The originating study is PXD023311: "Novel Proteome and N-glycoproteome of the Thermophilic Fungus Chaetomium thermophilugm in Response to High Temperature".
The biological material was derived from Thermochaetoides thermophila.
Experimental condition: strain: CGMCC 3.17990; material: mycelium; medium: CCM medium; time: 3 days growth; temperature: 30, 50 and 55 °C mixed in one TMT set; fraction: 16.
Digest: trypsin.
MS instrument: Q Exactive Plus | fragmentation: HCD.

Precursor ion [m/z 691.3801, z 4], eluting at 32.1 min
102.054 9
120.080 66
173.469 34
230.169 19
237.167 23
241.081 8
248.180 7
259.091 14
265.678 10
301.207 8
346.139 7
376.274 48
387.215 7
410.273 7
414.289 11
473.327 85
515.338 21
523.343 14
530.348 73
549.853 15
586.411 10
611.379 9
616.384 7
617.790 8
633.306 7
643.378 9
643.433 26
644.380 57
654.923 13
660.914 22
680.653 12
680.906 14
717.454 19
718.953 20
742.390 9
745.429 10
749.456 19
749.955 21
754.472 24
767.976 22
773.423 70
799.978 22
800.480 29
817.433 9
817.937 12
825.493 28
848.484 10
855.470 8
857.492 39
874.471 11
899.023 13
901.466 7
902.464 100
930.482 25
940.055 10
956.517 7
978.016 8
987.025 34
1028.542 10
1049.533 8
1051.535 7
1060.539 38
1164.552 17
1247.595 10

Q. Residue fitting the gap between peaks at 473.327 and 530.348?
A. For a gap of 57.021, the match is glycine (G), with residue mass 57.021.

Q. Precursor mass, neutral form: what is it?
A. The expression (m/z − 1.00728) × 4 evaluates to 2761.491 Da.

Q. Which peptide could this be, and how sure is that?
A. (tmt)-ALTEEEFDTLVRPELM(ox)IGPK(tmt) (confidence 99%)

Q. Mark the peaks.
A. b6 at 902.46; y2 at 473.33; y3 at 530.35; b5 at 773.42; immonium F at 120.08; b4 at 644.38; y1 at 376.27; y13^2 at 857.49; b16^2 at 1060.54; b15^2 at 987.03; y12^2 M+1 at 800.48; y13-64^2 at 825.49; y4 at 643.43; b14^2 at 930.48; y2^2 at 237.17; y12-64^2 at 767.98; y12^2 at 799.98; b3 at 515.34; y11^2 M+1 at 749.96; whole tag at 230.17; y11^2 at 749.46; y11-64^2 at 717.45; b8 at 1164.55; int EE at 259.09; b12^2 M+1 at 817.94; b2 at 414.29; a6 at 874.47; y3^2 at 265.68; y13-18^2 at 848.48; a5 at 745.43; b9-18 at 1247.60; immonium E at 102.05; y9^2 at 643.38; y9-64^2 at 611.38; b12^2 at 817.43; b1 at 301.21; b15-18^2 at 978.02; int EE-18 at 241.08; b7 at 1049.53; b16-18^2 at 1051.54; a4 at 616.38

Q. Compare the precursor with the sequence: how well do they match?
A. Using the theoretical m/z of 691.3817, one obtains an error of -2.3 ppm.

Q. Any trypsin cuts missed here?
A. It has none.